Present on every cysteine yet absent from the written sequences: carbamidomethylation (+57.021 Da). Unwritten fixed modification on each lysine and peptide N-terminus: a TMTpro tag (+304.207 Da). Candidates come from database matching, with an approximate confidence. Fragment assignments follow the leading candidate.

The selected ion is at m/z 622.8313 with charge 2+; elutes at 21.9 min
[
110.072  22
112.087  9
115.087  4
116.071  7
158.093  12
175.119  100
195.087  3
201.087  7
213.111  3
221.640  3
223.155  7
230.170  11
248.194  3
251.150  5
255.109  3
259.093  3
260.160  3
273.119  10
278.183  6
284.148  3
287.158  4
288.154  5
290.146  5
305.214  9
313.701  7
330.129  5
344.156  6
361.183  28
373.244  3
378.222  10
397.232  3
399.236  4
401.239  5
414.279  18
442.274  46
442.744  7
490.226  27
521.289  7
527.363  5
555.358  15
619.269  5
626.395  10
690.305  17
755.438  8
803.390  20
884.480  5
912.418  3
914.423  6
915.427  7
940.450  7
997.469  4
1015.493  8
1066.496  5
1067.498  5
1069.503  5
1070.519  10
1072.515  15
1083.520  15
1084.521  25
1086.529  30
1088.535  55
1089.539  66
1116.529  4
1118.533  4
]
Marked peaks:
- imm H, 110.072
- imm R-NH3, 112.087
- y1-NH3, 158.093
- y1, 175.119
- int AE, 201.087
- int EE, 259.093
- y2-NH3, 273.119
- y2, 290.146
- intact tag, 305.214
- int AEE, 330.129
- y3-NH3, 344.156
- y3, 361.183
- b4(2+), 378.222
- a1, 414.279
- b1, 442.274
- b5(2+), 442.744
- y4, 490.226
- a2, 527.363
- b2, 555.358
- y5, 619.269
- b3, 626.395
- y6, 690.305
- b4, 755.438
- y7, 803.390
- b5, 884.480
Putative peptide: HIAEEADR
Conf.: 0.99
Modifications: only the fixed ones
Calculated monoisotopic mass: 1243.6482 Da
Bond coverage: 7 of 7
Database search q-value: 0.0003
Order not fixed by the main ion series: none

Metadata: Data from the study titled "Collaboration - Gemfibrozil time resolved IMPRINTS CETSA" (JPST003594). The sample was taken from Homo sapiens. Conditions of this sample: strain: PC3; fraction: 18. Digestion was done with trypsin. Run on Q Exactive, fragmented with HCD.